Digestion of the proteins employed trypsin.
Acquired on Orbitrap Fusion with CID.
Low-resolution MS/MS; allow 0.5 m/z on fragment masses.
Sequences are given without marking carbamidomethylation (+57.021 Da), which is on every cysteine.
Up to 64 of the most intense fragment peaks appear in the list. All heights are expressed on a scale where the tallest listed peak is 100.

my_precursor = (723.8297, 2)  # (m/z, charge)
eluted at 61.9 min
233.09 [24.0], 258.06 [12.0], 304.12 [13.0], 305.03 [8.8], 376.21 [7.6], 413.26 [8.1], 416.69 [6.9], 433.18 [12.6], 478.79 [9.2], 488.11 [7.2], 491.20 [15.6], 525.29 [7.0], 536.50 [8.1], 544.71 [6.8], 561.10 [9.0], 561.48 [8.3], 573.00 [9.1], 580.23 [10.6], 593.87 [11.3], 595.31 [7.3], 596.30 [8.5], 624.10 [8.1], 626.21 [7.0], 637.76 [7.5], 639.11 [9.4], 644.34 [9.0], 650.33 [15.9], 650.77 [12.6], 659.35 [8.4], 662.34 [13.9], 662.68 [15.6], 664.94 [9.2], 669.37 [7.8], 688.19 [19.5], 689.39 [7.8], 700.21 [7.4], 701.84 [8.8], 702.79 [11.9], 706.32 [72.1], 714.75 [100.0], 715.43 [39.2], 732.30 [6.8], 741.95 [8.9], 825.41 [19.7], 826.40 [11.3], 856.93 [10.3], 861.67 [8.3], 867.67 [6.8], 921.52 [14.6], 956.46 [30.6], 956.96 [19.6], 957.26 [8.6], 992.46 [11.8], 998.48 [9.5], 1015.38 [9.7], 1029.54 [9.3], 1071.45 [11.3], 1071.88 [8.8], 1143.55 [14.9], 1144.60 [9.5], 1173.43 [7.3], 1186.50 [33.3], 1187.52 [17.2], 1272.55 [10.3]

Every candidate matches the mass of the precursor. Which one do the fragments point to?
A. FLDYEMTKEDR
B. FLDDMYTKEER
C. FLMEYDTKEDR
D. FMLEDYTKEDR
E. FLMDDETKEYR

Choice B, FLDDMYTKEER.

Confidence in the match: very strong, 99%
Annotated peaks: 233.09 (a2); 304.12 (y2); 376.21 (b3); 413.26 (y6²⁺); 433.18 (y3); 478.79 (y7²⁺); 491.20 (b4); 536.50 (y8²⁺); 593.87 (y9²⁺); 644.34 (y5-H2O); 650.33 (y10²⁺); 662.34 (y5); 714.75 (parent-H2O²⁺); 825.41 (y6); 826.40 (y6 M+1); 956.46 (y7); 1071.45 (y8); 1143.55 (b9); 1144.60 (b9 M+1); 1186.50 (y9); 1187.52 (y9 M+1); 1272.55 (b10)